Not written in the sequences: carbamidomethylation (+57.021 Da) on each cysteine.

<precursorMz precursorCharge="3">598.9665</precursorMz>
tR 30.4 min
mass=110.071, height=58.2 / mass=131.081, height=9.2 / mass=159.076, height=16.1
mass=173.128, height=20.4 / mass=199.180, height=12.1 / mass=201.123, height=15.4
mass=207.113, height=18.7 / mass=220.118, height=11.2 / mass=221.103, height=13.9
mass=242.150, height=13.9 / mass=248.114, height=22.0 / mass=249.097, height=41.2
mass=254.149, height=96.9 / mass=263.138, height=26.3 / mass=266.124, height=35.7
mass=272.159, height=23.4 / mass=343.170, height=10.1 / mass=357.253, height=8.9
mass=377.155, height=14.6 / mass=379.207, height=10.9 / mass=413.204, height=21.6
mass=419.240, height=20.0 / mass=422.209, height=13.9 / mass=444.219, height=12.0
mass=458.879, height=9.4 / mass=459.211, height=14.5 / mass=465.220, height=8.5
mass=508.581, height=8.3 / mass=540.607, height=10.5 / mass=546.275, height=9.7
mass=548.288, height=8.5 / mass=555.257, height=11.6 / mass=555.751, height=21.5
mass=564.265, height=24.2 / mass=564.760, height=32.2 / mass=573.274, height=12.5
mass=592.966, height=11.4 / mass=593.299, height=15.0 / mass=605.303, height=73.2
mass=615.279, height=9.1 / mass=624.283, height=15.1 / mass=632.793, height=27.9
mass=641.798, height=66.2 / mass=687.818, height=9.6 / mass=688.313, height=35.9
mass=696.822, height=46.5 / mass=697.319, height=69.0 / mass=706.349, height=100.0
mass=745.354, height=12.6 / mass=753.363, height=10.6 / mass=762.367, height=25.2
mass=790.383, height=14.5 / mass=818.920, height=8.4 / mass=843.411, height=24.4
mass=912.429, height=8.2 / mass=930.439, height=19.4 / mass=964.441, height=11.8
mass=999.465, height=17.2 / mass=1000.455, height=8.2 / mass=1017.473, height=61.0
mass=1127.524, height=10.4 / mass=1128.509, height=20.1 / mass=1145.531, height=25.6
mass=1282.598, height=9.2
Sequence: ASLLQHQSSHTGERPF
Probability: 99%
Other contenders: none
Molecular formula: C77H119N25O25; Precursor error: -1.8 ppm; Share of listed intensity explained: 78%; Backbone bonds with an ion: 12 of 15; From protein: Zinc finger protein 169 (ZNF169, Q14929); Taxon: Homo sapiens; Measured neutral mass: 1793.878 Da
Peak annotations:
mass=110.071, height=58.2 <immonium H> / mass=131.081, height=9.2 <a2> / mass=159.076, height=16.1 <b2>
mass=173.128, height=20.4 <internal SL-CO> / mass=199.180, height=12.1 <none> / mass=201.123, height=15.4 <internal SL>
mass=207.113, height=18.7 <none> / mass=220.118, height=11.2 <none> / mass=221.103, height=13.9 <none>
mass=242.150, height=13.9 <internal LQ> / mass=248.114, height=22.0 <none> / mass=249.097, height=41.2 <none>
mass=254.149, height=96.9 <b3-H2O> / mass=263.138, height=26.3 <y2> / mass=266.124, height=35.7 <internal QH>
mass=272.159, height=23.4 <b3> / mass=343.170, height=10.1 <internal GER> / mass=357.253, height=8.9 <none>
mass=377.155, height=14.6 <none> / mass=379.207, height=10.9 <internal LQH> / mass=413.204, height=21.6 <y7-H2O 2+>
mass=419.240, height=20.0 <y3> / mass=422.209, height=13.9 <y7 2+> / mass=444.219, height=12.0 <internal TGER>
mass=458.879, height=9.4 <none> / mass=459.211, height=14.5 <none> / mass=465.220, height=8.5 <none>
mass=508.581, height=8.3 <y13 3+> / mass=540.607, height=10.5 <none> / mass=546.275, height=9.7 <y14 3+>
mass=548.288, height=8.5 <y4> / mass=555.257, height=11.6 <none> / mass=555.751, height=21.5 <none>
mass=564.265, height=24.2 <y10-H2O 2+> / mass=564.760, height=32.2 <y10-NH3 2+> / mass=573.274, height=12.5 <y10 2+>
mass=592.966, height=11.4 <precursor-H2O 3+> / mass=593.299, height=15.0 <precursor-H2O 3+ M+1> / mass=605.303, height=73.2 <y5>
mass=615.279, height=9.1 <none> / mass=624.283, height=15.1 <none> / mass=632.793, height=27.9 <y11-H2O 2+>
mass=641.798, height=66.2 <y11 2+> / mass=687.818, height=9.6 <none> / mass=688.313, height=35.9 <none>
mass=696.822, height=46.5 <y12-H2O 2+> / mass=697.319, height=69.0 <y12-NH3 2+> / mass=706.349, height=100.0 <y6>
mass=745.354, height=12.6 <none> / mass=753.363, height=10.6 <y13-H2O 2+> / mass=762.367, height=25.2 <y13 2+>
mass=790.383, height=14.5 <none> / mass=818.920, height=8.4 <y14 2+> / mass=843.411, height=24.4 <y7>
mass=912.429, height=8.2 <y8-H2O> / mass=930.439, height=19.4 <y8> / mass=964.441, height=11.8 <none>
mass=999.465, height=17.2 <y9-H2O> / mass=1000.455, height=8.2 <y9-NH3> / mass=1017.473, height=61.0 <y9>
mass=1127.524, height=10.4 <y10-H2O> / mass=1128.509, height=20.1 <y10-NH3> / mass=1145.531, height=25.6 <y10>
mass=1282.598, height=9.2 <y11>

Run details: The sample material stems from Homo sapiens. Note that fragmentation was by HCD.